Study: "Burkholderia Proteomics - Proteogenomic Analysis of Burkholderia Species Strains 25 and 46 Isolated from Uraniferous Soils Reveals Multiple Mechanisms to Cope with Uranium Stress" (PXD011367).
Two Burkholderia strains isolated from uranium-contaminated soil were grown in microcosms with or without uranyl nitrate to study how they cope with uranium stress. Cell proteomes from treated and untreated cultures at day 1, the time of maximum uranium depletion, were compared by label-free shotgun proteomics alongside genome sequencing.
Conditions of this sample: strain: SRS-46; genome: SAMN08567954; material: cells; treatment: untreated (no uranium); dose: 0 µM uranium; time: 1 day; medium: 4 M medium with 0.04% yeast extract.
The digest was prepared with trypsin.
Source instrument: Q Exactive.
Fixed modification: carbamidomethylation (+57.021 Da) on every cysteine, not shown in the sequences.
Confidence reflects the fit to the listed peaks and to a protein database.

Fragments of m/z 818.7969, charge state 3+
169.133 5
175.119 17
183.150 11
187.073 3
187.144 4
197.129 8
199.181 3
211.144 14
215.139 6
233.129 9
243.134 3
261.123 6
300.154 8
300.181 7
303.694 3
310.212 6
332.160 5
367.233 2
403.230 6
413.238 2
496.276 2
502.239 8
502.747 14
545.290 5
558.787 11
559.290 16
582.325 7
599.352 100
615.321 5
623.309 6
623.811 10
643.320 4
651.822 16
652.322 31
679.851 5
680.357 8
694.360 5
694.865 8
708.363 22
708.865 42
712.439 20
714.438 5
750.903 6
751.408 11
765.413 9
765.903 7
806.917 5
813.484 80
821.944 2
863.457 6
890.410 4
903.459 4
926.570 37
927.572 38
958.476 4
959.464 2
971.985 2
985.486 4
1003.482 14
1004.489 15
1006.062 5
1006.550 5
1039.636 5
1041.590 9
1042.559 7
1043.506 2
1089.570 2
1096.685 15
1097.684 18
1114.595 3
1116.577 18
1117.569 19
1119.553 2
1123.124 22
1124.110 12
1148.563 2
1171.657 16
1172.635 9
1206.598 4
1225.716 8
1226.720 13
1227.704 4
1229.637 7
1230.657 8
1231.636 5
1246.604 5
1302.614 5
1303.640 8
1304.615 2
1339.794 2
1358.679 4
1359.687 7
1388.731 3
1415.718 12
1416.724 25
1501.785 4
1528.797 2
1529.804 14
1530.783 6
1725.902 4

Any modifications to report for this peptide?
Negative.

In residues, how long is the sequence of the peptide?
The peptide is 22 residues long.

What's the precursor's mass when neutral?
Result 2453.369 Da; calc: (m/z − 1.00728) × 3.

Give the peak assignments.
y1 +R 175.119
y3 +VE 403.230
y5 +PV 599.352
y5 2+ 300.181
y6 +I 712.439
y7 +T 813.484
y8 +L 926.570
y9 +L 1039.636
y10 +G 1096.685
y11 +E 1225.716
b2 +IP 211.144
b9 1003.482
b9 2+ 502.239
b10 +L 1116.577
b10 2+ 558.787
b11 +L 1229.637
b11 2+ 615.321
b12 +E 1358.679
b12 2+ 679.851
b13 +G 1415.718
b13 2+ 708.363
b14 +L 1528.797
y5-NH3 582.325
b6-H2O 643.320
b9-H2O 985.486
b16-NH3 1725.902
b16-NH3 2+ 863.457
a2 183.150
int PV-CO 169.133
int DA 187.073
int LT-CO 187.144
int PV 197.129
int LT 215.139
int PY-CO 233.129
int LE 243.134
int PY 261.123
int DAL 300.154
int IPV 310.212
int PYA 332.160
int DALL 413.238
y8 isotope 927.572
b9 isotope 1004.489
y10 isotope 1097.684

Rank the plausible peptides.
IPYASERDALLEGLLTIPVVER 99%

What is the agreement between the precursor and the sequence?
The computed m/z is 818.7916; the error is therefore +6.5 ppm.